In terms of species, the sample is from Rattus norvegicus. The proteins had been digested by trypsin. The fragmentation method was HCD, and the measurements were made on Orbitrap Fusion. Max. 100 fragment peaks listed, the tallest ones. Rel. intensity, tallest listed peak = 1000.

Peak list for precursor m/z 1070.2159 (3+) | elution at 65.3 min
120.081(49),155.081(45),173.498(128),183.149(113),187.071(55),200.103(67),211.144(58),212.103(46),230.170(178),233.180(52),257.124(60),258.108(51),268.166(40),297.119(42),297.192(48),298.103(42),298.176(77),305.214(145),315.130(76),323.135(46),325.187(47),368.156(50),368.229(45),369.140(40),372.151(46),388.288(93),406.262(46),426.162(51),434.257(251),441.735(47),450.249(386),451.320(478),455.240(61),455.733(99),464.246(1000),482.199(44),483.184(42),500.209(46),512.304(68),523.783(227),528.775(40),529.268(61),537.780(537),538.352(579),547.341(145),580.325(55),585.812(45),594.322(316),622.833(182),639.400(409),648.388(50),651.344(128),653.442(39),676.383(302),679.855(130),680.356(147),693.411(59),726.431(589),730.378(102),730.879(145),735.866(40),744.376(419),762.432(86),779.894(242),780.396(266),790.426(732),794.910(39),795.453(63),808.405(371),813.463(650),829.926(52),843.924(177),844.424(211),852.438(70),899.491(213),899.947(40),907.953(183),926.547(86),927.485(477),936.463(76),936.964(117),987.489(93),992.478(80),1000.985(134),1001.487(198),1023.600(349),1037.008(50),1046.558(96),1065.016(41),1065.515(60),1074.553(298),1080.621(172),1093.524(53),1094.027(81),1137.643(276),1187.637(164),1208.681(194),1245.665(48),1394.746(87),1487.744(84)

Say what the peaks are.
120.08 is imm(F), 155.08 is int(GP), 183.15 is int(PL-CO), 187.07 is int(GE), 200.10 is int(AQ), 211.14 is int(PL), 212.10 is int(GGP), 257.12 is int(GAQ), 258.11 is int(GEA), 268.17 is int(GPL), 297.12 is int(QGE-H2O), 298.18 is int(PLS), 305.21 is intact tag, 315.13 is int(QGE), 325.19 is int(GGPL), 406.26 is a1, 434.26 is b1, 451.32 is y1, 455.24 is b5-H2O++, 455.73 is b5-NH3++, 464.25 is b5++, 512.30 is y7++, 528.78 is b6-H2O++, 529.27 is b6-NH3++, 537.78 is b6++, 538.35 is y2, 547.34 is b2, 585.81 is b7-NH3++, 594.32 is b7++, 622.83 is b8++, 639.40 is y3, 648.39 is a3, 651.34 is b9++, 676.38 is b3, 679.86 is b10++, 680.36 is b10++ iso1, 726.43 is y4, 735.87 is b11-NH3++, 744.38 is b11++, 762.43 is a4, 779.89 is b12++, 780.40 is b12++ iso1, 790.43 is b4, 795.45 is y5-H2O, 808.41 is b13++, 813.46 is y5, 843.92 is b14++, 844.42 is b14++ iso1, 899.49 is a5, 907.95 is b15++, 926.55 is y6, 927.49 is b5, 936.46 is b16++, 936.96 is b16++ iso1, 992.48 is b17-NH3++, 1000.99 is b17++, 1001.49 is b17++ iso1, 1023.60 is y7, 1046.56 is a6, 1065.02 is b19++, 1065.52 is b19++ iso1, 1074.55 is b6, 1080.62 is y8, 1093.52 is b20++, 1094.03 is b20++ iso1, 1137.64 is y9, 1187.64 is b7, 1208.68 is y10, 1394.75 is y12, 1487.74 is b11

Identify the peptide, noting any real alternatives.
(tmtpro)-ELENHFLGGGEAGAQGEAGGPLSSTSK(tmtpro)
Estimated probability: 0.99

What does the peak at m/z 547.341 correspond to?
The ion at m/z 547.341 is b2, corresponding to the first 2 residues (EL), charge 1+.

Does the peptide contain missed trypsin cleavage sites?
It has none.

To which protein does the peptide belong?
SH3 and multiple ankyrin repeat domains protein 2 (Shank2, Q9QX74), residues 777 to 803 (not unique: other genes encoding it, 1).